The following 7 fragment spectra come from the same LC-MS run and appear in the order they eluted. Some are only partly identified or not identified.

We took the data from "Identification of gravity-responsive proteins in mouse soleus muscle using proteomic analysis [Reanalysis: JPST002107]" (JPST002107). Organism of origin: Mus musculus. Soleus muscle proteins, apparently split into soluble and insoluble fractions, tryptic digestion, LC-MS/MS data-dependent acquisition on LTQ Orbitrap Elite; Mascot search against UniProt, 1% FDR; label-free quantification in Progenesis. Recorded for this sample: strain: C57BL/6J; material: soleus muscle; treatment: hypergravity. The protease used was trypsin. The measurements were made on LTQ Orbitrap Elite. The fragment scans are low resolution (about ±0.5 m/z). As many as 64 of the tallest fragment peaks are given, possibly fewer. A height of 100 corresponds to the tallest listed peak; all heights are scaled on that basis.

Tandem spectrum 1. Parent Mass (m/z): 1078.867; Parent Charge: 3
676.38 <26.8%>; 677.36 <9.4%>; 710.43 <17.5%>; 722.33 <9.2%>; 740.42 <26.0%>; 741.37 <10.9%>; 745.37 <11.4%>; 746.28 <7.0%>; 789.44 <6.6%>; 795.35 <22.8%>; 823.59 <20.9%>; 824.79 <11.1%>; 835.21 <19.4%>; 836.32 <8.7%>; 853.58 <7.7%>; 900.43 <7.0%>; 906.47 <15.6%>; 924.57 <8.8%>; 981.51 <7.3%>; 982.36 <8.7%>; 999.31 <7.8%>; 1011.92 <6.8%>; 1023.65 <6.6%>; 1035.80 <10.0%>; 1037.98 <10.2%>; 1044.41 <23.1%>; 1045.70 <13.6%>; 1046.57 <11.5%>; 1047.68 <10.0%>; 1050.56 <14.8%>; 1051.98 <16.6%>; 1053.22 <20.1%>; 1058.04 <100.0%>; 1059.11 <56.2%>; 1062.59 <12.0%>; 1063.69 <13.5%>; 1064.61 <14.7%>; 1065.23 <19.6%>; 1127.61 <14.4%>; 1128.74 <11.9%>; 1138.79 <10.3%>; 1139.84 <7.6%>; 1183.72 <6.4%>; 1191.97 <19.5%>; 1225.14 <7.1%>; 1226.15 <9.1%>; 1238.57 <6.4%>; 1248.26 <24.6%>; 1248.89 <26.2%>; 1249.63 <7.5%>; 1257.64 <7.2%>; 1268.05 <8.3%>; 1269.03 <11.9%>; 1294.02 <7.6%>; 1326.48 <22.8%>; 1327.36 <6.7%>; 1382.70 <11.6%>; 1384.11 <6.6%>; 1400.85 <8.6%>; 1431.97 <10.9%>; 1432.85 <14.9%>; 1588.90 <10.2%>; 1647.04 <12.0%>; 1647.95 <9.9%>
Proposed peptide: TTGIVLDSGDGVTHNVPIYEGYALPHAIM(ox)R, carrying a sodium ion in place of a proton (+21.982 Da) at an undetermined site (25%); or TTGIVLDSGDGVTHNVPIYEGYALP(ox)HAIMR with a sodium ion in place of a proton (+21.982 Da) (unlocalised) (10%); or none of these (65%)
Too few site-determining ions to place the modification firmly.
What each peak is, assuming the first: y6+ = 740.42; b24++ or y23-H2O++ = 1248.26; b16++ = 795.35; b23++ = 1191.97; y8-H2O+ = 906.47; y20++ or y10-NH3+ = 1127.61; y14+ = 1647.04; b15++ = 745.37; y6+ M+1 = 741.37; y26++ = 1431.97; b16+ = 1588.90; y14+ M+1 = 1647.95; b7+ = 722.33; y8+ = 924.57; b27++ = 1400.85; y17++ = 999.31; y7+ = 853.58; b18++ = 900.43; b13+ = 1238.57

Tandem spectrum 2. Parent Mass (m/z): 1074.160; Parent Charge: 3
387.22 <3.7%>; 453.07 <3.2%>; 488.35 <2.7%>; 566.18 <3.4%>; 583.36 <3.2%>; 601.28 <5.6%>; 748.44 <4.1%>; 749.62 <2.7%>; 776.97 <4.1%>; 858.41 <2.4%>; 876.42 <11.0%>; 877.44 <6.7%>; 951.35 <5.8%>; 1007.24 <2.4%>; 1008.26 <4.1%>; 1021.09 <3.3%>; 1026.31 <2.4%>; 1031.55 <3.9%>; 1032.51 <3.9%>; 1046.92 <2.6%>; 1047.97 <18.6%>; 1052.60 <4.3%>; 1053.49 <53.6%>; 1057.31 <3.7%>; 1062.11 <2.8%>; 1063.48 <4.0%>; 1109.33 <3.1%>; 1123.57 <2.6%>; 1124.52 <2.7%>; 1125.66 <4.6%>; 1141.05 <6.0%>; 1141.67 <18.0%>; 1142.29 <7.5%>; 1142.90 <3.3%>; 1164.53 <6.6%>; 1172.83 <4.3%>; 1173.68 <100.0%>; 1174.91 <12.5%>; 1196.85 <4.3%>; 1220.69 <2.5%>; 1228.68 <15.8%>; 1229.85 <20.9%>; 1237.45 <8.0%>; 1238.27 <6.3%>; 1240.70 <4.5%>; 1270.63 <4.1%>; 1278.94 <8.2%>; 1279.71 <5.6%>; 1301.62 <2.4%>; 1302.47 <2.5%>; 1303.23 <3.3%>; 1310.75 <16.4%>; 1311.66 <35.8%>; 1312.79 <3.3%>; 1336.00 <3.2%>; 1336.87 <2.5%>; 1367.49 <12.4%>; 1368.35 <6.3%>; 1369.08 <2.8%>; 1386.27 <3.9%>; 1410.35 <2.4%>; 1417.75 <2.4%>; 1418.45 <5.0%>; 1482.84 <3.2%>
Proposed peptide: C(cam)PETLFQPSFIGM(diox)ESAGIHETTYNSIMK (25%); or C(cam)PETLFQPSFIGMESAGIHETTYNSIM(diox)K (10%); or none of these (65%)
Too few site-determining ions to place the modification firmly.
What each peak is, assuming the first: y23++ = 1310.75; y24++ = 1367.49; b7+ = 876.42; b7+ M+1 = 877.44; b5+ = 601.28; b6+ = 748.44; b3+ = 387.22; b4+ = 488.35; y20++ = 1124.52; b7-H2O+ = 858.41; y25++ = 1417.75

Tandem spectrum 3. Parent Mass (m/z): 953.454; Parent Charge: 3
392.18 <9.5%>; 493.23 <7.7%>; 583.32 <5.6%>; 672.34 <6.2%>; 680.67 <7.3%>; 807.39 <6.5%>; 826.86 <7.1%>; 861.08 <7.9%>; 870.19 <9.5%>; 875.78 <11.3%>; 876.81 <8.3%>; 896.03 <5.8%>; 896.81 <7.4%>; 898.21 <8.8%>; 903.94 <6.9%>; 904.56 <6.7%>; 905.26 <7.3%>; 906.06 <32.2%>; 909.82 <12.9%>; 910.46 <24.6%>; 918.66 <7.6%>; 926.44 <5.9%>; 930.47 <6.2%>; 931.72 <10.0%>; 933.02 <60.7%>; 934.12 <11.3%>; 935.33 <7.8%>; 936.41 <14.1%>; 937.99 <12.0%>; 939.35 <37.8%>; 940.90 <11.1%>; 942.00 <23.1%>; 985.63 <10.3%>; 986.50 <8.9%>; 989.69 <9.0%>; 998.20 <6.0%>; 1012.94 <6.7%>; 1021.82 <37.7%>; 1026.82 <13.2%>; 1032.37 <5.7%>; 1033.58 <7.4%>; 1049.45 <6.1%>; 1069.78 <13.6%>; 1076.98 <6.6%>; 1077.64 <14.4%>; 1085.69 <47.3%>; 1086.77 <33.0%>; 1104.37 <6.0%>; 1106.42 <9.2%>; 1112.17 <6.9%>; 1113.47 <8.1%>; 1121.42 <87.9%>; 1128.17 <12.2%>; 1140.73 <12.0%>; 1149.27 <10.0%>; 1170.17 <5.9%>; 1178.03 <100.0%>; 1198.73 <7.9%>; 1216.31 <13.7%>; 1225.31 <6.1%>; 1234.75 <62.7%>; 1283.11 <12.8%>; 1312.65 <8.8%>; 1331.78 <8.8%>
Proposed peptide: SFR(cit)ILAQMTGTEYMQDPDEEALRR (25%); or SFRILAQMTGTEYMQ(deam)DPDEEALRR (10%); or none of these (65%)
Too few site-determining ions to place the modification firmly.
What each peak is, assuming the first: y20++ = 1178.03; y19++ = 1121.42; y18++ = 1085.69; y17++ = 1021.82; y22+++ = 875.78; y8+ = 985.63; b3+ = 392.18; b10+ = 1106.42; y22++ = 1312.65; y8++ = 493.23; y15++ = 905.26; y19-H2O++ = 1112.17; b6-NH3+ = 672.34; b8-H2O+ = 930.47; b9+ = 1049.45

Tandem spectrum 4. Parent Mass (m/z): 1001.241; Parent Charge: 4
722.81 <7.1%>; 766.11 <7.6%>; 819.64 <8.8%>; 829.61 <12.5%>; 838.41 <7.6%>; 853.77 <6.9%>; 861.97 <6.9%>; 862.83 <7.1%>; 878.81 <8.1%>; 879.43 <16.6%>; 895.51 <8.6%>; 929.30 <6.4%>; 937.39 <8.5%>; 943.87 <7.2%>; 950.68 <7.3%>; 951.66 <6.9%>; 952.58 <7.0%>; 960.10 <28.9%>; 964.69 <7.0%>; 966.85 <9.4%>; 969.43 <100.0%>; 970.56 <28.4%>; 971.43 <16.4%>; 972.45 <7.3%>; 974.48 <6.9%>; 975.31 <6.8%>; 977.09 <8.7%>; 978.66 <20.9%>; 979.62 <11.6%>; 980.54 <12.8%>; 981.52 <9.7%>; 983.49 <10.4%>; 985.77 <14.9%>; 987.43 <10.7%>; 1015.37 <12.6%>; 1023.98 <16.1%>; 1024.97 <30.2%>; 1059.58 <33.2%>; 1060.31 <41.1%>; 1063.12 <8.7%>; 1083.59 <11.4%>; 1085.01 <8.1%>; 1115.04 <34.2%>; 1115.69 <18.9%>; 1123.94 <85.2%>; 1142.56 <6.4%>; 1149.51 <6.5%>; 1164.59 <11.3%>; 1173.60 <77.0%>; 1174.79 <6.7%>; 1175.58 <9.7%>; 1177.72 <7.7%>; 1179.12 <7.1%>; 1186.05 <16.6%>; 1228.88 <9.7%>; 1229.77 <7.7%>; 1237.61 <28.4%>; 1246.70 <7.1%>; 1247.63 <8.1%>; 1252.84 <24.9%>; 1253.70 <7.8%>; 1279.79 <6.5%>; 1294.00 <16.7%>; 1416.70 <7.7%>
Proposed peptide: M(ox)VSLLQEKNDLQLQVQAEQDN(deam)LADAEERC(cam)DQLIK (25%); or M(ox)VSLLQEKNDLQLQVQAEQ(deam)DNLADAEERC(cam)DQLIK (20%); or M(ox)VSLLQEKNDLQLQVQAEQDNLADAEERC(cam)DQ(deam)LIK (15%); or M(ox)VSLLQEKN(deam)DLQLQVQAEQDNLADAEERC(cam)DQLIK (10%); or none of these (30%)
Too few site-determining ions to place the modification firmly.
What each peak is, assuming the first: y19++ = 1123.94; y20++ = 1173.60; y18++ = 1060.31; y19-H2O++ = 1115.04; b9+ = 1059.58; y16++ = 960.10; y21++ = 1237.61; y32+++ = 1252.84; y22++ = 1294.00; y30+++ = 1186.05; b15++ = 878.81; y14++ = 838.41

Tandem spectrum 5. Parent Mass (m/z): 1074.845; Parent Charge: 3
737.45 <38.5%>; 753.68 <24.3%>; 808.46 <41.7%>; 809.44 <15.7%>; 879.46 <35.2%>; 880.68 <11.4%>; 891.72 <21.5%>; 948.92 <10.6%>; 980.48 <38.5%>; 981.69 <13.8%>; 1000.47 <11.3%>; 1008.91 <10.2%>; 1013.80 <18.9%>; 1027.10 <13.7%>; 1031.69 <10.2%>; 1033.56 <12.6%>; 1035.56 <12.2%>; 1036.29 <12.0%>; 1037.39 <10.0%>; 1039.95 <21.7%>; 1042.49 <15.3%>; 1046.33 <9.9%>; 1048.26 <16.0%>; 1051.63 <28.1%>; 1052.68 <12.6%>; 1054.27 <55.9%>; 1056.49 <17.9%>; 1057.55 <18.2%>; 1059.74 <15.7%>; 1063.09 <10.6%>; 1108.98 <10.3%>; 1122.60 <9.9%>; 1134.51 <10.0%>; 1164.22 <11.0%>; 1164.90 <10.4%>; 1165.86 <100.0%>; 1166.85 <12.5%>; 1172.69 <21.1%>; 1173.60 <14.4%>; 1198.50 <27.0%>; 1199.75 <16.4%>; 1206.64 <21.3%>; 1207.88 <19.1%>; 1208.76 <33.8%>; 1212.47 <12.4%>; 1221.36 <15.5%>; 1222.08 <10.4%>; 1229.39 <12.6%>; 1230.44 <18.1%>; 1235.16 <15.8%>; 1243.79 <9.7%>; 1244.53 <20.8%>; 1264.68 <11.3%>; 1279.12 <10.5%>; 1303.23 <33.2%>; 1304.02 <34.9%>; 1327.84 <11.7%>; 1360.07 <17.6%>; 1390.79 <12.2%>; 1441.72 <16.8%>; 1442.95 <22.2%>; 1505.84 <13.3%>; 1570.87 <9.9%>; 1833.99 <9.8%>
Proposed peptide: DIK(cam)EKLC(cam)YVALDFENEM(ox)ATAASSSSLEK (10%); or DIKEK(cam)LC(cam)YVALDFENEM(ox)ATAASSSSLEK (10%); or D(cam)IKEKLC(cam)YVALDFENEM(ox)ATAASSSSLEK (5%); or DIKE(cam)KLC(cam)YVALDFENEM(ox)ATAASSSSLEK (5%); or none of these (70%)
Too few site-determining ions to place the modification firmly.
What each peak is, assuming the first: y8+ = 808.46; y10+ = 980.48; y7+ = 737.45; y9+ = 879.46; y11+ = 1051.63; y12+ = 1198.50; b12++ = 753.68; b14++ = 891.72; b9+ = 1206.64; b19++ = 1172.69; y14+ = 1441.72; y8+ M+1 = 809.44; b12+ = 1505.84; y11-H2O+ = 1033.56; y11+ M+1 = 1052.68; b11+ = 1390.79; y19++ = 1008.91; y15+ = 1570.87; b21++ = 1243.79

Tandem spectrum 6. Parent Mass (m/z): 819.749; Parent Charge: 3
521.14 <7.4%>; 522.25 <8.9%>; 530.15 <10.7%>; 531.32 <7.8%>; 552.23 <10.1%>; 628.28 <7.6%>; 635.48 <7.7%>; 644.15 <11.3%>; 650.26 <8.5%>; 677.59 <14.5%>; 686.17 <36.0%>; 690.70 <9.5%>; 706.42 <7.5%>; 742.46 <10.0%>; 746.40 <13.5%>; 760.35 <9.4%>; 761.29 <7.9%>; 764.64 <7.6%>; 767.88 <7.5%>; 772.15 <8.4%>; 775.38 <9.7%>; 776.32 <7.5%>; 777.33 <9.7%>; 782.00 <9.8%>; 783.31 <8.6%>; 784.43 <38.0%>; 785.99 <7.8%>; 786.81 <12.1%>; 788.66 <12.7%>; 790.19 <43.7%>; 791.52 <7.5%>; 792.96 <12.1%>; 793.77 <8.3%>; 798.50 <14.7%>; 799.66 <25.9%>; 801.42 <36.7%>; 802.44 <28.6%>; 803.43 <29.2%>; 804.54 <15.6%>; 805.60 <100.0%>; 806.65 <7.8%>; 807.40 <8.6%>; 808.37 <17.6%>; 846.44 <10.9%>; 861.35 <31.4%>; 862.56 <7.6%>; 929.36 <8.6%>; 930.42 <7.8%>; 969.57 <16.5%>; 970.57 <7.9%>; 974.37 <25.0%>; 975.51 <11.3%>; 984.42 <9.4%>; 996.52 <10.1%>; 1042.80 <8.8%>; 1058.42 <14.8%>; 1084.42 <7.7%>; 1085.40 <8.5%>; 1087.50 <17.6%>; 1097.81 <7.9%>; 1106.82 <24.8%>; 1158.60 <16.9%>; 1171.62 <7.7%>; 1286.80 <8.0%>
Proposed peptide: (carb)-RQNKDLMELQALIDSHFEAR (45%); or RQNK(carb)DLMELQALIDSHFEAR (40%); or none of these (15%)
Too few site-determining ions to place the modification firmly.
Taxon: Mus musculus
What each peak is, assuming the first: b13-H2O++ = 790.19; b11++ = 686.17; y7+ = 861.35; y8+ = 974.37; b18++ = 1106.82; y9+ = 1087.50; y10+ = 1158.60; b8+ = 1058.42; b6+ = 798.50; y6+ = 746.40; y8+ M+1 = 975.51; y11++ = 644.15; b4-H2O+ = 552.23; b12++ = 742.46; y4+ = 522.25; b7+ = 929.36; b10++ = 650.26; y11+ = 1286.80; b9+ = 1171.62

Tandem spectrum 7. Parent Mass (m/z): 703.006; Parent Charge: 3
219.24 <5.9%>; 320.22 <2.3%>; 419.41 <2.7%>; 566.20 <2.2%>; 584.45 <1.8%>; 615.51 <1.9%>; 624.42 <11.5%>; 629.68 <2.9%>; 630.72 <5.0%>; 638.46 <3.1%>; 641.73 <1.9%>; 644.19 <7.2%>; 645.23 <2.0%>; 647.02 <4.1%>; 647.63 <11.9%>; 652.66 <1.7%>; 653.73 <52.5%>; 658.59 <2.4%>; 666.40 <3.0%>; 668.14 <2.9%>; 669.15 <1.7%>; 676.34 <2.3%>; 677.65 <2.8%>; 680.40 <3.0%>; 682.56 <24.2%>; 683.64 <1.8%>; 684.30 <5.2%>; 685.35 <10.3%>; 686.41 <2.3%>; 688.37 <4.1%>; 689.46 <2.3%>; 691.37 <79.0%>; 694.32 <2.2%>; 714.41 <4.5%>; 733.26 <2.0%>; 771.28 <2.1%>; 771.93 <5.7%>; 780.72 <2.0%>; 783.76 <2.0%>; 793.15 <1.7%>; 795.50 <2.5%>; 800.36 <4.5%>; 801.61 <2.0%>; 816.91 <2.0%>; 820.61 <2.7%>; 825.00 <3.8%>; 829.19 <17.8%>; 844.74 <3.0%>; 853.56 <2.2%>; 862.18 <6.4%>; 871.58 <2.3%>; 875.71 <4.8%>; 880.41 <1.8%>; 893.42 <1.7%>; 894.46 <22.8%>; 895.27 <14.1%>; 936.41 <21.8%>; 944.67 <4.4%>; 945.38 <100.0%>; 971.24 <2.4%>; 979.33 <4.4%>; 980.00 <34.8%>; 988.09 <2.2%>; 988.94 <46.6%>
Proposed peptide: (cam)-YKAISEELDHALNDMTSI (30%); or YK(cam)AISEELDHALNDMTSI (15%); or YKAISEELDH(cam)ALNDMTSI (5%); or YKAISEE(cam)LDHALNDMTSI (5%); or none of these (45%)
Too few site-determining ions to place the modification firmly.
What each peak is, assuming the first: b16++ = 945.38; b17++ = 988.94; b15++ = 894.46; b16-NH3++ or b16-H2O++ = 936.41; b14++ = 829.19; y2+ = 219.24; b12++ = 714.41; y3+ = 320.22; y5+ = 566.20